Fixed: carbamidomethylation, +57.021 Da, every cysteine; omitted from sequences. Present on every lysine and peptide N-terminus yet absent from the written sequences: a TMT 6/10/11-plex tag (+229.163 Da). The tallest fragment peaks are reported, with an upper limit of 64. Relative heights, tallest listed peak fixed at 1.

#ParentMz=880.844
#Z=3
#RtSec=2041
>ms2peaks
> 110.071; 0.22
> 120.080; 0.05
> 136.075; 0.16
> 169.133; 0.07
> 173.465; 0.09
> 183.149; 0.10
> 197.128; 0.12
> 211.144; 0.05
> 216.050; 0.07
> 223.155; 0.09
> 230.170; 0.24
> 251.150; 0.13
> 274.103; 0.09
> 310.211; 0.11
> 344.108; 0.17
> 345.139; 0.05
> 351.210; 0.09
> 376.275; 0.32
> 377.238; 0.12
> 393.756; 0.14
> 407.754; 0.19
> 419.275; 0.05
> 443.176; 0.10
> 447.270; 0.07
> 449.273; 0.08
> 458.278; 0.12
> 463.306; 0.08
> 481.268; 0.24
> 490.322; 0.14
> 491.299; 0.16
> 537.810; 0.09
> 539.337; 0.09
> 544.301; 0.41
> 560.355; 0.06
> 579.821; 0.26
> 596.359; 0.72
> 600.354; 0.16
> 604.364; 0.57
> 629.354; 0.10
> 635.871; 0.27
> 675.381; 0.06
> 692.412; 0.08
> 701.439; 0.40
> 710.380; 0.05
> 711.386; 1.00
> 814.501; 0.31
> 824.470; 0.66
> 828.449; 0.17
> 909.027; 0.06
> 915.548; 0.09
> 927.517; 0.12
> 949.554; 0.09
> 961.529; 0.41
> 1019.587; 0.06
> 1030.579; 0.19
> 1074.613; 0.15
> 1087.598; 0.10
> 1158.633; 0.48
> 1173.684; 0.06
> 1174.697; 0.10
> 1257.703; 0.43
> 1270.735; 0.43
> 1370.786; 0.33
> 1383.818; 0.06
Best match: FLNPITDGAVLPVLHLN[Deamidated]GYK
Est. probability: 0.99
Other candidates: none
Modified residues: deamidation on N17
Cleavages seen: 18 of 19
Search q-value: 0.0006
Protein: Phosphoketolase-like protein (CTHT_0017250, G0S2H5)
Species: Chaetomium thermophilum
Precursor neutral mass: 2639.510 Da
Order not shown by the fragments: P4-I5
What each peak is:
110.071	imm(H)
120.080	imm(F)
136.075	imm(Y)
169.133	int. PV-28
183.149	int. PI-28
197.128	int. PV
211.144	int. PI
223.155	int. LH-28
230.170	whole tag
251.150	int. LH
274.103	int. TDG
310.211	int. VLP
345.139	int. TDGA
376.275	y1
377.238	b1
447.270	int. PVLH
481.268	y6^2
490.322	b2
537.810	y7^2
539.337	y2
560.355	int. PVLHL
596.359	y3
604.364	b3
635.871	y9^2
675.381	int. PVLHLN[Deamidated]
692.412	y10^2
711.386	y4
814.501	b5
824.470	y5
909.027	b15^2
915.548	b6
961.529	y6
1030.579	b7
1074.613	y7
1087.598	b8
1158.633	b9
1173.684	y8
1257.703	b10
1270.735	y9
1370.786	b11
1383.818	y10

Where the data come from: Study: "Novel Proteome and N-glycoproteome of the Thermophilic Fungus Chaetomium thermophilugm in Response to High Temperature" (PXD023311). The material is from Thermochaetoides thermophila. Conditions of this sample: strain: CGMCC 3.17990; material: mycelium; medium: CCM medium; time: 3 days growth; temperature: 30, 50 and 55 °C mixed in one TMT set; fraction: 1. The sample was digested using trypsin. Fragment spectra were generated by HCD and measured on Q Exactive Plus.